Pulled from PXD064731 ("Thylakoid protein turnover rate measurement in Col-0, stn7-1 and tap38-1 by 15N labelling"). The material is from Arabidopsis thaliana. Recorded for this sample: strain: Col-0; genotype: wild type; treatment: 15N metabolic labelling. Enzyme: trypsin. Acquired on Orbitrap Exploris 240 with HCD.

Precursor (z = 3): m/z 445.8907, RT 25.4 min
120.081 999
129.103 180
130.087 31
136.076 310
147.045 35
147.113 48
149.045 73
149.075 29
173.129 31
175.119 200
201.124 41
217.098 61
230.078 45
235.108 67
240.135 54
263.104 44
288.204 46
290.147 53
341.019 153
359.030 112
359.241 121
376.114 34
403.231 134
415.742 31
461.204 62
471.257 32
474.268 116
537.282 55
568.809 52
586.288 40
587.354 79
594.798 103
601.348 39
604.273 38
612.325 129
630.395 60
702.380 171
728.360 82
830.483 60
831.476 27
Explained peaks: y1 +R 175.119, y2 +I 288.204, y3 +A 359.241, y4 +D 474.268, y5 +L 587.354, y6 +D 702.380, y7^2+ +K 415.742, y9^2+ +NE 537.282, y10^2+ +D 594.798, b2 +FD 263.104, y8-H2O^2+ 471.257, y10-NH3^2+ 586.288, a2 235.108, int(DN) 230.078, imm. F 120.081
Rank 1: FDNEKDLDAIR (99%)
Molecular formula: C57H90N16O21; Intensity explained: 53%; Cleavages seen: 9 of 10; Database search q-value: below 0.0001; Neutral mass: 1334.650 Da